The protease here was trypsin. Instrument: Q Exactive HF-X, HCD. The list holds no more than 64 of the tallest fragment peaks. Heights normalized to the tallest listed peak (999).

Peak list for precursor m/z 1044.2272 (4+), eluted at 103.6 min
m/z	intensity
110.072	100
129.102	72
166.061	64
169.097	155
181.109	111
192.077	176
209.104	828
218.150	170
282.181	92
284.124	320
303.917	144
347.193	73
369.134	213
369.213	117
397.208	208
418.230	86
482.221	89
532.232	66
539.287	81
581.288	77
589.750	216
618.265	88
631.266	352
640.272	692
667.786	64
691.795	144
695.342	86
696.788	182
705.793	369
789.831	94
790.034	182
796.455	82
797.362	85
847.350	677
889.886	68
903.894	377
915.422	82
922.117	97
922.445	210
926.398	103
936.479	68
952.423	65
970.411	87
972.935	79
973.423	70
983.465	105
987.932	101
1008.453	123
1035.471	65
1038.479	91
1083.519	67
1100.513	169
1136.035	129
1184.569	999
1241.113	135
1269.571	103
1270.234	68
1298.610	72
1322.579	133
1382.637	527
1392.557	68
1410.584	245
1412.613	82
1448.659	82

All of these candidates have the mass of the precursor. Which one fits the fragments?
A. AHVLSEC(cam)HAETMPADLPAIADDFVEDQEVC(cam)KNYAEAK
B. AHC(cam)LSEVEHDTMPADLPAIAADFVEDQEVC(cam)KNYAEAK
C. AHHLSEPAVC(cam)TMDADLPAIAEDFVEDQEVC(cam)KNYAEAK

AHC(cam)LSEVEHDTMPADLPAIAADFVEDQEVC(cam)KNYAEAK, candidate B. Matching b and y ions: 11 for A, 34 for B and 10 for C.

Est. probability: 0.99
Assigned peaks:
y21^2+: 1184.569
b2: 209.104
b11^2+: 640.272
b15^2+: 847.350
y25^2+: 1382.637
b16^2+: 903.894
b12^2+: 705.793
b11-H2O^2+: 631.266
internal-PAD: 284.124
b12: 1410.584
b10^2+: 589.750
b3: 369.134
y25^3+ iso1: 922.445
internal-PADL: 397.208
b12-H2O^2+: 696.788
y21^3+: 790.034
y2: 218.150
y19^2+: 1100.513
internal-PA: 169.097
y22^2+: 1241.113
y35^3+: 1322.579
y20^2+: 1136.035
y17^2+: 1008.453
a2: 181.109
y8: 983.465
b8: 926.398
b18^2+: 987.932
imm(H): 110.072
y25^3+: 922.117
b14^2+: 789.831
internal-LPA: 282.181
b4: 482.221
y6: 695.342
y4: 418.230
b7: 797.362
y15^2+: 915.422
internal-PAIAAD: 539.287
y16^2+: 972.935
y5: 581.288
y3: 347.193
y1-H2O: 129.102
y23^2+: 1298.610
b12-H2O: 1392.557
y29^3+: 1083.519
b9^2+: 532.232
b19-H2O^2+: 1035.471
b17^2+: 952.423